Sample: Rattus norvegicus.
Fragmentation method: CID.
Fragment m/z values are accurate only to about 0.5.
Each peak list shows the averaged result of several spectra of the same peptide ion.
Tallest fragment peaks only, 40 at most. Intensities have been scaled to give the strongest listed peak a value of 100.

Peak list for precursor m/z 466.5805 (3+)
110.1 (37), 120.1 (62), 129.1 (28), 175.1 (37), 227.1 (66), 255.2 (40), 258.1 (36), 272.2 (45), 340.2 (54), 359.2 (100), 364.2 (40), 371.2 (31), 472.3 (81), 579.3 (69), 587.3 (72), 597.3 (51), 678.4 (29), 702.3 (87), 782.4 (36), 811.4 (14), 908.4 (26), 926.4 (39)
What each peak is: 175.1 -> y1, 272.2 -> y2, 359.2 -> y3, 472.3 -> y4, 587.3 -> y5, 702.3 -> y6, 258.1 -> b2, 597.3 -> b5, 811.4 -> b7, 926.4 -> b8, 255.2 -> y2-17, 579.3 -> b5-18, 678.4 -> b6-18, 908.4 -> b8-18
Match: EKPELVDDLSPR [0.99]
Chemical formula: C60H100N16O22 | Theoretical neutral mass: 1396.7198 Da | Bonds covered: 8 of 11 | Source protein: Protein piccolo (Pclo, Q9JKS6) | Location: 1442-1453 | Organism: Rattus norvegicus